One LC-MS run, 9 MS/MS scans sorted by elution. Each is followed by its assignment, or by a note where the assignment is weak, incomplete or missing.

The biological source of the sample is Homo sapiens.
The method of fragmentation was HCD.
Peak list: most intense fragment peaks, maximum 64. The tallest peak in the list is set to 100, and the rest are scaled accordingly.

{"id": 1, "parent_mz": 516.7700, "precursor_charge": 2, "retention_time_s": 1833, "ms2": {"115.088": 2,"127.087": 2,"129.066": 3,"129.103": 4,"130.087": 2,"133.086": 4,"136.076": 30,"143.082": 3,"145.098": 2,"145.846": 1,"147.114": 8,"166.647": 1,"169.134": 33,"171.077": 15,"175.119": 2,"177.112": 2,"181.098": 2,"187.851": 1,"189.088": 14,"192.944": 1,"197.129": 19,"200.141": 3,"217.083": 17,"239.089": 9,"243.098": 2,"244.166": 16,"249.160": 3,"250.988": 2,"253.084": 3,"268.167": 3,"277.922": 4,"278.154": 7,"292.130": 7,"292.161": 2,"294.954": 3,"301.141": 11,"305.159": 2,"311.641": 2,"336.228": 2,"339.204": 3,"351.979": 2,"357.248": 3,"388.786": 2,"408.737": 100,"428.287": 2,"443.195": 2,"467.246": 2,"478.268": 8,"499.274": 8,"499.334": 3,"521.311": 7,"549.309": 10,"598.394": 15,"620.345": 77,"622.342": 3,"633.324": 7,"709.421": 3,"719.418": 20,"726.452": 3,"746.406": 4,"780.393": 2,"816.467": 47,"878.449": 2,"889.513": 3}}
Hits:
#1 TDPVAASIMK | 90%
Peak annotations: [(115.088, "int(AA-28)"), (129.103, "y1-18"), (130.087, "y1-17"), (143.082, "int(AA)"), (147.114, "y1"), (169.134, "int(PV-28)"), (189.088, "a2"), (197.129, "int(PV)"), (217.083, "b2"), (268.167, "int(PVA)"), (278.154, "y2"), (339.204, "int(PVAA)"), (408.737, "y8^2+"), (478.268, "y4"), (549.309, "y5"), (620.345, "y6"), (719.418, "y7"), (816.467, "y8")]

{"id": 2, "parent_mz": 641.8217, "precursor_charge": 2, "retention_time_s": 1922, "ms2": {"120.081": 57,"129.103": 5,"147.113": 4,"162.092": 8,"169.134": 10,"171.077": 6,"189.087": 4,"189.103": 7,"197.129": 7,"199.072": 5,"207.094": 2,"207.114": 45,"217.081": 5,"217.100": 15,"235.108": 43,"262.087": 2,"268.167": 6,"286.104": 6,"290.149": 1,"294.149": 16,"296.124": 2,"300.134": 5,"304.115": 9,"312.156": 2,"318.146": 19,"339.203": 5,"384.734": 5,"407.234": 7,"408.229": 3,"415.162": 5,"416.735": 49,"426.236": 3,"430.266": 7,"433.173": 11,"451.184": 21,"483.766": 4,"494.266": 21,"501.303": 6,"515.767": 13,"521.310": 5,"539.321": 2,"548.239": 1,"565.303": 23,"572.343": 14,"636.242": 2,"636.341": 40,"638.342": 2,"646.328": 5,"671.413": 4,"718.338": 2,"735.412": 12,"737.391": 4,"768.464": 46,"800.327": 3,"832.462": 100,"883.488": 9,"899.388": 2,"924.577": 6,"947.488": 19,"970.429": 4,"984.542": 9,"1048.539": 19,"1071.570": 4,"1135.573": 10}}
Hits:
#1 FSTDPVAASIM[Oxidation]K | 99%
Peak annotations: [(120.081, "F immonium"), (129.103, "y1-18"), (147.113, "y1"), (169.134, "int(PV-28)"), (171.077, "int(ST-18)"), (189.087, "int(ST)"), (197.129, "int(PV)"), (199.072, "int(TD-18)"), (207.114, "a2"), (217.081, "int(TD)"), (217.100, "b2-18"), (235.108, "b2"), (268.167, "int(PVA)"), (286.104, "int(STD-18)"), (294.149, "y2"), (304.115, "int(STD)"), (312.156, "int(DPV)"), (318.146, "b3-18"), (339.203, "int(PVAA)"), (384.734, "y8-64^2+"), (407.234, "y3"), (416.735, "y8^2+"), (426.236, "int(PVAAS)"), (430.266, "y4-64"), (433.173, "b4-18"), (451.184, "b4"), (494.266, "y4"), (501.303, "y5-64"), (515.767, "y10-18^2+"), (539.321, "int(PVAASI)"), (548.239, "b5"), (565.303, "y5"), (572.343, "y6-64"), (636.341, "y6"), (671.413, "y7-64"), (718.338, "b7"), (735.412, "y7"), (768.464, "y8-64"), (832.462, "y8"), (883.488, "y9-64"), (947.488, "y9"), (984.542, "y10-64"), (1048.539, "y10"), (1071.570, "y11-64"), (1135.573, "y11")]

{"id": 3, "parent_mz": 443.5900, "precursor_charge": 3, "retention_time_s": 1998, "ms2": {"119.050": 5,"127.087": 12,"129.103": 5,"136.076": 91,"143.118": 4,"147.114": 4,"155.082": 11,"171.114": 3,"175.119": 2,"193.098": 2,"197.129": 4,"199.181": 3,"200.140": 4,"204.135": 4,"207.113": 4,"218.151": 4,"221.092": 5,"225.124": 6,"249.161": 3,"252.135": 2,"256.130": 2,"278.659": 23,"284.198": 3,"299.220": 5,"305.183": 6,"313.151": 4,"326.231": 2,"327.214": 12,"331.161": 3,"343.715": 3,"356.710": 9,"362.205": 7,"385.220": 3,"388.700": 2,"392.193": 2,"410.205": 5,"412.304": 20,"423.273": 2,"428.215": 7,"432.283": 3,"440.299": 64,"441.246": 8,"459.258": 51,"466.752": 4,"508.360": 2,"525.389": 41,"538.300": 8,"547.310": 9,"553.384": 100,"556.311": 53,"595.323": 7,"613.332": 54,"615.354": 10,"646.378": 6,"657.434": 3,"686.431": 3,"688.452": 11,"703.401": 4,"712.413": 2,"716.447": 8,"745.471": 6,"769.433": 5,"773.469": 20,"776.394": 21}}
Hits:
#1 [Acetyl]-KGVLLYGPPGTGK | 50%
#2 [Acetyl]-KGVILYGPPGTGK | 50%
Peak annotations, taking the likeliest candidate: [(127.087, "int(GP-28)"), (129.103, "y1-18"), (136.076, "Y immonium"), (143.118, "a1"), (147.114, "y1"), (155.082, "int(GP)"), (171.114, "b1"), (193.098, "int(YG-28)"), (200.140, "a2"), (204.135, "y2"), (221.092, "int(YG)"), (252.135, "int(GPP)"), (256.130, "int(PGT)"), (278.659, "y6^2+"), (305.183, "y3"), (313.151, "int(PGTG)"), (362.205, "y4"), (388.700, "y8^2+"), (410.205, "int(PPGTG)"), (441.246, "y5-18"), (459.258, "y5"), (538.300, "y6-18"), (556.311, "y6"), (595.323, "y7-18"), (613.332, "y7"), (776.394, "y8")]

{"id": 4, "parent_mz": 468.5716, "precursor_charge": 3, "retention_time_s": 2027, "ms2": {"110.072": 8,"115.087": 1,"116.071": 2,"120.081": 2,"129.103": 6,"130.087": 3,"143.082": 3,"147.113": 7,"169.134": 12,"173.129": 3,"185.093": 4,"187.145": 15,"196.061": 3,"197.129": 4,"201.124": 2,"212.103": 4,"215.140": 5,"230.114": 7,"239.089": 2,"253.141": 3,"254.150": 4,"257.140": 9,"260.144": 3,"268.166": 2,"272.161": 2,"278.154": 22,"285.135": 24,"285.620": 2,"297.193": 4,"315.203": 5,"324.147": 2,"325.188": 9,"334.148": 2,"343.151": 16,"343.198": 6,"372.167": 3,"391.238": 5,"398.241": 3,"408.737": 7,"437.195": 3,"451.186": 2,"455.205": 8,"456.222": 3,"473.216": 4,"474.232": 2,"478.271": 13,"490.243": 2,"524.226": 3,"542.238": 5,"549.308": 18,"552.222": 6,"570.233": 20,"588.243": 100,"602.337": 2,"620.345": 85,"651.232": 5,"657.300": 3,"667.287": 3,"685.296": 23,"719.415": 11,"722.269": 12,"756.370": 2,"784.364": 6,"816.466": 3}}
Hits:
#1 HFSTDPVAASIMK | 99%
Peak annotations: [(110.072, "H immonium"), (115.087, "int(AA-28)"), (120.081, "F immonium"), (129.103, "y1-18"), (130.087, "y1-17"), (143.082, "int(AA)"), (147.113, "y1"), (169.134, "int(PV-28)"), (173.129, "int(SI-28)"), (197.129, "int(PV)"), (201.124, "int(SI)"), (212.103, "int(AAS-18)"), (230.114, "int(AAS)"), (254.150, "int(ASI-18)"), (257.140, "a2"), (260.144, "y2-18"), (268.166, "int(PVA)"), (272.161, "int(ASI)"), (278.154, "y2"), (285.135, "b2"), (285.620, "b5-18^2+"), (334.148, "b6-18^2+"), (343.151, "b6^2+"), (343.198, "int(AASI)"), (372.167, "b3"), (391.238, "y3"), (408.737, "y8^2+"), (451.186, "int(FSTD)"), (455.205, "b4-18"), (473.216, "b4"), (478.271, "y4"), (549.308, "y5"), (570.233, "b5-18"), (588.243, "b5"), (602.337, "y6-18"), (620.345, "y6"), (657.300, "a6"), (667.287, "b6-18"), (685.296, "b6"), (719.415, "y7"), (756.370, "a7"), (784.364, "b7"), (816.466, "y8")]

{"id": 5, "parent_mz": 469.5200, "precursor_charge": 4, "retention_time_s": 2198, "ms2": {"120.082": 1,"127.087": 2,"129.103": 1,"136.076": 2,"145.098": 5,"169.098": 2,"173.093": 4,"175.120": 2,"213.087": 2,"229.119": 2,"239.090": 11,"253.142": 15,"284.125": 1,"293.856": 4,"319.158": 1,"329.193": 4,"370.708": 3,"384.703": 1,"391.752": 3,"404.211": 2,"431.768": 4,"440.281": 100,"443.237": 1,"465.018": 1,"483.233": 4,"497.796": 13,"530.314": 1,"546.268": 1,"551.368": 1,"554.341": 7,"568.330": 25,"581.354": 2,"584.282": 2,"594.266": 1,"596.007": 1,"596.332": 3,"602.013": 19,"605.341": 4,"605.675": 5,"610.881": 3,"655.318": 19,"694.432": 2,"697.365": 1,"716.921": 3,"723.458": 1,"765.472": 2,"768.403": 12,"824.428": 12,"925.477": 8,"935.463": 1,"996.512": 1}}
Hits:
#1 ATNRPDIIDPAILRPGR | 90%
#2 ATNRPDLLDPALLRPGR | 10%
Peak annotations, taking the likeliest candidate: [(145.098, "a2"), (169.098, "int(PA)"), (173.093, "b2"), (175.120, "y1"), (213.087, "int(PD)"), (229.119, "int(DI)"), (284.125, "int(DPA)"), (293.856, "y8^3+"), (319.158, "b6-18^2+"), (329.193, "y3"), (384.703, "b7^2+"), (391.752, "y7^2+"), (431.768, "y8-17^2+"), (440.281, "y8^2+"), (443.237, "b4"), (465.018, "precursor-18^4+"), (483.233, "int(NRPD)"), (497.796, "y9^2+"), (530.314, "y14^3+"), (551.368, "int(PAILR)"), (554.341, "y10^2+"), (568.330, "y15^3+"), (581.354, "y5-17"), (602.013, "y16^3+"), (610.881, "y11^2+"), (655.318, "b6"), (694.432, "y6-17"), (716.921, "y13^2+"), (765.472, "y7-17"), (768.403, "b7"), (996.512, "b9")]

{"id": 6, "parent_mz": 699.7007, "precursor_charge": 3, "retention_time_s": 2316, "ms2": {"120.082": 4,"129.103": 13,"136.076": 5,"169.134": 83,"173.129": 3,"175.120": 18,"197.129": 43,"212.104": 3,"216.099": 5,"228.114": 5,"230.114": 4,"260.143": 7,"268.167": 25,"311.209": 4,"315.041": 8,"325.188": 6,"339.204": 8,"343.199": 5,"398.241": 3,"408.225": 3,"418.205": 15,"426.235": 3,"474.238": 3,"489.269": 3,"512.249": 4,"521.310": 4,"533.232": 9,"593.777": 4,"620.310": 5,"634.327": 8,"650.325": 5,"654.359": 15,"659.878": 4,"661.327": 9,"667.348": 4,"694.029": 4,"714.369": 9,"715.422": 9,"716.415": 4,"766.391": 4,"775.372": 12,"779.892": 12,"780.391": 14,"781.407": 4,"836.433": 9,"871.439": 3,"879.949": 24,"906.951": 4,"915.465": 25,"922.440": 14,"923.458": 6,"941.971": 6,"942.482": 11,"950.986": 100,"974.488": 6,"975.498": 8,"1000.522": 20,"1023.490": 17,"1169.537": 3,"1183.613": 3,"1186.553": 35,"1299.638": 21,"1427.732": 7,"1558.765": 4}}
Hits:
#1 PVAASIMKIYTFNKDQDR | 99%
Peak annotations: [(120.082, "F immonium"), (136.076, "Y immonium"), (169.134, "a2"), (175.120, "y1"), (197.129, "b2"), (212.104, "int(AAS-18)"), (230.114, "int(AAS)"), (260.143, "int(MK)"), (268.167, "b3"), (311.209, "a4"), (339.204, "b4"), (343.199, "int(AASI)"), (398.241, "a5"), (408.225, "b5-18"), (418.205, "y3"), (426.235, "b5"), (512.249, "y8^2+"), (521.310, "b6-18"), (533.232, "y4"), (593.777, "y9^2+"), (634.327, "y16^3+"), (650.325, "y10^2+"), (661.327, "y5"), (667.348, "y17^3+"), (694.029, "precursor-17^3+"), (714.369, "y11^2+"), (775.372, "y6"), (779.892, "y12^2+"), (780.391, "y12^2+ isotope"), (836.433, "y13^2+"), (871.439, "y14-17^2+"), (879.949, "y14^2+"), (906.951, "y15-17^2+"), (915.465, "y15^2+"), (922.440, "y7"), (942.482, "y16-17^2+"), (950.986, "y16^2+"), (1000.522, "y17^2+"), (1023.490, "y8"), (1186.553, "y9"), (1299.638, "y10"), (1427.732, "y11"), (1558.765, "y12")]

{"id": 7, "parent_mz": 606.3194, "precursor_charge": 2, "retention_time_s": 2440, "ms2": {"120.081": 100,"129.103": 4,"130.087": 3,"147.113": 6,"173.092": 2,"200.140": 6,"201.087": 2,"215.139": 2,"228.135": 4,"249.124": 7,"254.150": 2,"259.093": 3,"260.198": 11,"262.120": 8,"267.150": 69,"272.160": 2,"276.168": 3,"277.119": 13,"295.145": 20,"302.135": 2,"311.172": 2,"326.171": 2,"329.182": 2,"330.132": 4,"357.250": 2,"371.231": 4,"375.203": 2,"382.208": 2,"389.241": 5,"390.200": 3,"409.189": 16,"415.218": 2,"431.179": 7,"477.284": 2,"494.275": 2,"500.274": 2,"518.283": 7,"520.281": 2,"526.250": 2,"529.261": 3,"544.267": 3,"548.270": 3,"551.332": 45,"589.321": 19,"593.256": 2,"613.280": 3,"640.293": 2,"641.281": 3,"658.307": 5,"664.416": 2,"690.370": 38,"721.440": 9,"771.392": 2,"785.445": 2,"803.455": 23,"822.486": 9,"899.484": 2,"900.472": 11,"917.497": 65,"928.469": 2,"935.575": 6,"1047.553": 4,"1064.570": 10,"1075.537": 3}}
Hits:
#1 FFNLTAEEIK | 99%
Peak annotations: [(120.081, "F immonium"), (129.103, "y1-18"), (130.087, "y1-17"), (147.113, "y1"), (173.092, "int(TA)"), (200.140, "int(NL-28)"), (201.087, "int(AE)"), (215.139, "int(LT)"), (228.135, "int(NL)"), (259.093, "int(EE)"), (260.198, "y2"), (262.120, "int(FN)"), (267.150, "a2"), (295.145, "b2"), (302.135, "int(TAE)"), (311.172, "int(NLT-18)"), (329.182, "int(NLT)"), (330.132, "int(AEE)"), (371.231, "y3-18"), (375.203, "int(FNL)"), (389.241, "y3"), (409.189, "b3"), (415.218, "int(LTAE)"), (431.179, "int(TAEE)"), (500.274, "y4-18"), (518.283, "y4"), (589.321, "y5"), (690.370, "y6"), (785.445, "y7-18"), (803.455, "y7"), (899.484, "y8-18"), (900.472, "y8-17"), (917.497, "y8"), (1064.570, "y9")]

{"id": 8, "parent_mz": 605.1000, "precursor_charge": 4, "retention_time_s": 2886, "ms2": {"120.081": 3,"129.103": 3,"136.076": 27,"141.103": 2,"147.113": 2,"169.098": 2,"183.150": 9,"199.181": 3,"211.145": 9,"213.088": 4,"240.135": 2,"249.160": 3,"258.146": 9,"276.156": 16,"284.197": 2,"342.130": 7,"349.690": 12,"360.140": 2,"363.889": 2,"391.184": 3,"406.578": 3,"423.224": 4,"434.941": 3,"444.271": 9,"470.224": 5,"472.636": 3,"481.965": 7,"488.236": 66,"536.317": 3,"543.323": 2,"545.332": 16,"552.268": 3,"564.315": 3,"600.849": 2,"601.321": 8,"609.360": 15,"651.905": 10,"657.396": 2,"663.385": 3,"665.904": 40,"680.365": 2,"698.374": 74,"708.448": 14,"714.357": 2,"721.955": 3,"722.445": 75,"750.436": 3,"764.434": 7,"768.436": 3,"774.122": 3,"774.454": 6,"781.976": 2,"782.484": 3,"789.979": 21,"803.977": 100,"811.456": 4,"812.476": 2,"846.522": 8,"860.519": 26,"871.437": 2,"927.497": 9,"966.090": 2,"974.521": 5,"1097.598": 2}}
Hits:
#1 PAILRPGRLDQLIYIPLPDEK | 90%
Peak annotations: [(129.103, "y1-18"), (136.076, "Y immonium"), (141.103, "a2"), (147.113, "y1"), (169.098, "b2"), (183.150, "int(IP-28)"), (211.145, "int(IP)"), (213.088, "int(PD)"), (258.146, "y2-18"), (276.156, "y2"), (342.130, "int(PDE)"), (349.690, "y6^2+"), (363.889, "b10^3+"), (391.184, "y3"), (406.578, "b11^3+"), (423.224, "int(PLPD)"), (444.271, "b12^3+"), (470.224, "y4-18"), (481.965, "b13^3+"), (488.236, "y4"), (536.317, "b14^3+"), (545.332, "b10^2+"), (552.268, "int(PLPDE)"), (600.849, "y10^2+"), (601.321, "y5"), (609.360, "b11^2+"), (657.396, "b12-17^2+"), (665.904, "b12^2+"), (680.365, "y6-18"), (698.374, "y6"), (722.445, "b13^2+"), (750.436, "y19^3+"), (774.122, "y20^3+"), (774.454, "y20^3+ isotope"), (803.977, "b14^2+"), (811.456, "y7"), (860.519, "b15^2+"), (974.521, "y8")]

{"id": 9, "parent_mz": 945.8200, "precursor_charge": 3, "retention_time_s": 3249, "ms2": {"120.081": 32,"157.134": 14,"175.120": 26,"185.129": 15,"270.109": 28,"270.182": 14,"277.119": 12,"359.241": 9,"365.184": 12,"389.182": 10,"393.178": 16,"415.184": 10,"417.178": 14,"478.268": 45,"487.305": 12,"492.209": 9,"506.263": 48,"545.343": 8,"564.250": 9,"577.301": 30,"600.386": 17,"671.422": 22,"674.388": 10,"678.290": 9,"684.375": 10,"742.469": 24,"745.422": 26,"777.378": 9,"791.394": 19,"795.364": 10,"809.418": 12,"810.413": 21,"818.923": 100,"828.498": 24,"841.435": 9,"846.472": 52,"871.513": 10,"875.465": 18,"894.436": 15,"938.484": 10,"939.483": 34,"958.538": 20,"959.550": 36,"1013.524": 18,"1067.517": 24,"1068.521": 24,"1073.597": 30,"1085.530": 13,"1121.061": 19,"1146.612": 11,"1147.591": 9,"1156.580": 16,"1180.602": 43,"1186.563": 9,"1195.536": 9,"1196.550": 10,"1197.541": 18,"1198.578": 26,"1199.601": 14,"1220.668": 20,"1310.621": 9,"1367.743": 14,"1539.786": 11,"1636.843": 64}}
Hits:
#1 QPSPLASQFELPGDFFNLTAEEIKR at M+1 | 90%
Peak annotations: [(120.081, "F immonium"), (157.134, "int(LA-28)"), (175.120, "y1"), (185.129, "int(LA)"), (270.109, "int(PGD)"), (277.119, "int(FE)"), (393.178, "b4-17"), (417.178, "int(PGDF)"), (492.209, "int(SQFE)"), (506.263, "b5-17"), (545.343, "y4"), (564.250, "int(PGDFF)"), (577.301, "b6-17"), (674.388, "y5"), (678.290, "int(PGDFFN)"), (684.375, "y11^2+"), (745.422, "y6"), (809.418, "b8"), (810.413, "y14-17^2+"), (818.923, "y14^2+"), (841.435, "y22^3+"), (846.472, "y7"), (875.465, "y15^2+"), (938.484, "b9-18"), (939.483, "precursor-18^3+"), (959.550, "y8"), (1013.524, "y17^2+"), (1067.517, "b10-18"), (1068.521, "b10-18 isotope"), (1073.597, "y9"), (1085.530, "b10"), (1121.061, "y19^2+"), (1147.591, "y20-18^2+"), (1156.580, "y20^2+"), (1180.602, "b11-18"), (1220.668, "y10"), (1367.743, "y11"), (1539.786, "y13"), (1636.843, "y14")]